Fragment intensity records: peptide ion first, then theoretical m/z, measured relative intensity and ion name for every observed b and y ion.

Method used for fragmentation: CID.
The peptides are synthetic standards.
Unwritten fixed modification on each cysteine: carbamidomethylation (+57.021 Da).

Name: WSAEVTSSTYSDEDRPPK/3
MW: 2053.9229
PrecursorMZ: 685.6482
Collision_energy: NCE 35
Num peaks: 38
244.166 1 y2
249.163 2 y4^2+
274.119 5 b2
306.677 1 y5^2+
341.218 2 y3
345.156 1 b3
371.198 1 y6^2+
472.228 1 y8^2+
474.198 2 b4
497.319 3 y4
553.759 2 y9^2+
573.267 2 b5
604.283 3 y10^2+
612.346 1 y5
647.799 5 y11^2+
674.314 29 b6
691.315 12 y12^2+
741.839 65 y13^2+
761.346 1 b7
791.373 36 y14^2+
848.378 1 b8
855.894 33 y15^2+
856.416 33 y7
857.863 1 b15^2+
891.413 100 y16^2+
906.390 2 b16^2+
934.929 36 y17^2+
943.448 2 y8
949.426 1 b9
954.916 4 b17^2+
1106.511 1 y9
1112.490 1 b10
1199.521 1 b11
1207.559 1 y10
1294.591 1 y11
1314.548 1 b12
1443.591 1 b13
1558.618 1 b14

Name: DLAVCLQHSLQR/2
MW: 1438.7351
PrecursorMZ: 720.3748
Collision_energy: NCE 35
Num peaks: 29
229.118 13 b2
300.155 27 b3
303.178 6 y2
384.709 1 y6^2+
399.224 8 b4
416.262 11 y3
441.251 1 y7^2+
469.232 1 b8^2+
503.294 53 y4
512.748 9 b9^2+
521.267 41 y8^2+
559.254 7 b5
569.290 1 b10^2+
570.801 56 y9^2+
606.319 56 y10^2+
633.319 1 b11^2+
640.353 71 y5
662.861 54 y11^2+
672.339 10 b6
768.411 52 y6
800.397 6 b7
881.495 46 y7
937.456 22 b8
1024.488 17 b9
1041.526 100 y8
1137.572 7 b10
1140.594 22 y9
1211.631 6 y10
1265.631 12 b11

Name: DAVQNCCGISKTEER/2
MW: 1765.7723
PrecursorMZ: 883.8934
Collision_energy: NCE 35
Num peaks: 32
286.140 3 b3
304.162 18 y2
414.198 2 b4
433.204 9 y3
460.246 1 y8^2+
528.241 3 b5
534.252 32 y4
540.261 1 y9^2+
617.271 1 b11^2+
620.276 6 y10^2+
662.347 16 y5
677.298 21 y11^2+
688.272 7 b6
741.327 30 y12^2+
749.379 69 y6
790.861 40 y13^2+
826.380 100 y14^2+
848.303 4 b7
862.463 11 y7
905.324 2 b8
919.484 28 y8
1018.408 6 b9
1079.515 31 y9
1105.440 3 b10
1233.535 2 b11
1239.546 28 y10
1334.583 5 b12
1353.589 37 y11
1463.625 15 b13
1481.647 11 y12
1580.716 1 y13
1592.668 7 b14

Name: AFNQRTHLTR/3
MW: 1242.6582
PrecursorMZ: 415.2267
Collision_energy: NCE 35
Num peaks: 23
175.119 1 y1
195.129 1 y3^2+
219.113 9 b2
263.658 2 y4^2+
276.167 3 y2
309.161 1 b5^2+
314.182 1 y5^2+
333.156 1 b3
359.685 1 b6^2+
389.251 10 y3
392.233 15 y6^2+
428.215 4 b7^2+
456.262 16 y7^2+
461.214 1 b4
484.757 2 b8^2+
513.284 100 y8^2+
526.310 2 y4
535.281 1 b9^2+
586.818 17 y9^2+
617.315 1 b5
627.357 1 y5
718.363 1 b6
855.422 1 b7

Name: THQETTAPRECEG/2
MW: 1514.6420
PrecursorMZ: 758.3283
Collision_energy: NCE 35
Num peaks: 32
239.114 34 b2
365.113 2 y3
367.172 22 b3
374.158 1 y6^2+
385.177 1 b7^2+
409.677 1 y7^2+
460.201 1 y8^2+
494.155 1 y4
496.215 24 b4
510.724 1 y9^2+
511.754 1 b9^2+
575.246 1 y10^2+
576.276 1 b10^2+
597.263 14 b5
639.275 7 y11^2+
650.256 7 y5
656.291 12 b11^2+
698.310 20 b6
707.804 51 y12^2+
720.812 42 b12^2+
747.309 96 y6
769.348 27 b7
818.346 49 y7
866.400 2 b8
919.394 43 y8
1020.441 54 y9
1022.501 6 b9
1149.484 59 y10
1151.544 7 b10
1277.543 100 y11
1311.575 1 b11
1414.602 1 y12

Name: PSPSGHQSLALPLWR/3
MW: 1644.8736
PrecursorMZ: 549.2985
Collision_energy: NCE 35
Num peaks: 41
175.119 1 y1
181.103 1 y2^2+
185.092 7 b2
282.132 1 b6^2+
282.145 1 b3
286.171 5 y4^2+
342.713 1 y5^2+
346.162 4 b7^2+
361.198 1 y2
369.177 1 b4
378.232 1 y6^2+
389.678 4 b8^2+
426.198 1 b5
434.774 1 y7^2+
446.220 7 b9^2+
474.282 2 y3
478.290 1 y8^2+
481.738 11 b10^2+
538.280 9 b11^2+
542.319 1 y9^2+
563.257 3 b6
571.335 27 y4
586.807 1 b12^2+
610.849 1 y10^2+
639.359 2 y11^2+
643.349 1 b13^2+
682.875 2 y12^2+
684.419 7 y5
691.316 1 b7
731.402 100 y13^2+
736.388 1 b14^2+
755.456 11 y6
774.918 12 y14^2+
778.348 2 b8
868.540 2 y7
891.432 3 b9
955.572 3 y8
962.469 2 b10
1075.553 1 b11
1083.631 1 y9
1285.690 1 b13

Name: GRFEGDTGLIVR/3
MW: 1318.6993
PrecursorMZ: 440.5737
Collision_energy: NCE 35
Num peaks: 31
175.119 10 y1
181.103 1 b3^2+
194.139 7 y3^2+
214.130 2 b2
250.681 8 y4^2+
274.135 35 b5^2+
274.187 35 y2
279.192 8 y5^2+
329.716 14 y6^2+
331.648 6 b6^2+
361.198 4 b3
382.172 35 b7^2+
387.229 100 y7^2+
387.271 100 y3
410.683 20 b8^2+
415.740 5 y8^2+
467.225 73 b9^2+
480.261 2 y9^2+
490.241 8 b4
500.355 25 y4
523.767 27 b10^2+
553.796 8 y10^2+
557.377 27 y5
573.301 8 b11^2+
658.425 3 y6
662.289 7 b6
763.337 5 b7
773.452 1 y7
820.358 7 b8
933.442 2 b9
1046.526 1 b10

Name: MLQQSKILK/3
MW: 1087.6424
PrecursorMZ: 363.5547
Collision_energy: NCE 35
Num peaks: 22
147.113 6 y1
187.144 1 y3^2+
245.132 13 b2
251.192 2 y4^2+
260.197 2 y2
294.708 2 y5^2+
358.692 1 b6^2+
358.737 1 y6^2+
373.190 3 b3
373.281 3 y3
415.234 35 b7^2+
422.766 48 y7^2+
471.776 3 b8^2+
479.308 100 y8^2+
501.249 3 b4
501.376 3 y4
588.281 1 b5
588.408 1 y5
716.376 2 b6
716.466 2 y6
829.460 1 b7
844.525 1 y7

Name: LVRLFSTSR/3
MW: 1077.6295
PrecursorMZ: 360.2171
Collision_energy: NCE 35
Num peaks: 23
131.579 1 y2^2+
175.119 3 y1
182.103 3 y3^2+
185.134 25 b3^2+
213.160 13 b2
225.619 9 y4^2+
241.676 1 b4^2+
262.151 14 y2
299.153 3 y5^2+
315.210 30 b5^2+
358.726 1 b6^2+
363.199 14 y3
369.261 4 b3
409.250 1 b7^2+
433.746 100 y7^2+
450.231 51 y4
482.345 5 b4
483.280 39 y8^2+
597.299 2 y5
629.413 10 b5
710.383 1 y6
716.445 2 b6
817.493 1 b7